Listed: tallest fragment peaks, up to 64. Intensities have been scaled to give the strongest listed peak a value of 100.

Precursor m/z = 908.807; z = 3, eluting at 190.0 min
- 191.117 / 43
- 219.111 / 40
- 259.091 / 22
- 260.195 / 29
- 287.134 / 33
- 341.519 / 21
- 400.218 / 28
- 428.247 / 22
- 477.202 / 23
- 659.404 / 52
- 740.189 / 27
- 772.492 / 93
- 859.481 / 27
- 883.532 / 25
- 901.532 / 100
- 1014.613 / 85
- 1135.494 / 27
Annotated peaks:
y2 260.195
y6 659.404
y7 772.492
y8 901.532
y9 1014.613
b2 219.111
b9 1135.494
a2 191.117
internal EE 259.091
internal TAN 287.134
internal ITAN 400.218
Best match: AFEEWNKTELDSFLIEITANILK - 0.90
Theoretical neutral mass: 2723.4058 Da
Bonds covered: 7 of 22
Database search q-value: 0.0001
Protein: 6-phosphogluconate dehydrogenase, decarboxylating (PGD, A0ABI8A0Y7)
Organism: Felis catus
Observed mass: 2723.399 Da
Order taken from the database: A1-F2, E3-E9, L10-L14, T18-I21, L22-K23

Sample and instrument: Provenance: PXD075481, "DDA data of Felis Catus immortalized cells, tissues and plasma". Sample organism: Felis catus. The sample: material: brain tissue; health: healthy. Digest: trypsin. Fragmentation was carried out by HCD, with Q Exactive HF as the instrument.